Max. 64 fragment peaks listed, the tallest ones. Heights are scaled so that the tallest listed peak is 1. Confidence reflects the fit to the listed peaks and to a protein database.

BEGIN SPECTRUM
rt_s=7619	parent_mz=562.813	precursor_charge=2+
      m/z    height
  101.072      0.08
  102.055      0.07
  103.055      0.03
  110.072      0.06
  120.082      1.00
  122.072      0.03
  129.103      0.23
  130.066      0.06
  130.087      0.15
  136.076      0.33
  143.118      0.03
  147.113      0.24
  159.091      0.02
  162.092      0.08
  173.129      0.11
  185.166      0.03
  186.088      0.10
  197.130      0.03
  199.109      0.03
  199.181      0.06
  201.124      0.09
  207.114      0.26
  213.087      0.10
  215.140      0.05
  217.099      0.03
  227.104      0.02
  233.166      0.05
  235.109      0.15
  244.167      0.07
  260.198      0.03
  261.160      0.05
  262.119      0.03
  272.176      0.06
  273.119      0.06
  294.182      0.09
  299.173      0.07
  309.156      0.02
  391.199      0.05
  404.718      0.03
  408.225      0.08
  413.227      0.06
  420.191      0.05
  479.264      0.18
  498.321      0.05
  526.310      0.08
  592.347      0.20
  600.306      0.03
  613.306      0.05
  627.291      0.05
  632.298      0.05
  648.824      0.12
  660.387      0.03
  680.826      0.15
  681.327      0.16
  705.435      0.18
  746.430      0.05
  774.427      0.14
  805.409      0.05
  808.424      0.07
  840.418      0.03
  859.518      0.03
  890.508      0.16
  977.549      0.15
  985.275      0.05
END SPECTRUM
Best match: FSGQILANFK (99%)
Mods: none | Explained intensity: 56% | Protein: Trifunctional enzyme subunit beta, mitochondrial (HADHB, P55084) | Protein positions: 382-391
Ions assigned:
101.07  imm. Q
120.08  imm. F
129.10  y1-H2O
130.09  y1-NH3
147.11  y1
186.09  internal-GQ
207.11  a2
217.10  b2-H2O
235.11  b2
262.12  internal-NF
273.12  internal-SGQ
294.18  y2
299.17  internal-GQI
391.20  y3-NH3
408.23  y3
420.19  b4
479.26  y4
592.35  y5
705.44  y6
890.51  y8
977.55  y9

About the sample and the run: Organism of origin: Homo sapiens. Sample details: method: Q Exactive, LC-MS/MS. The experiment used HCD for fragmentation.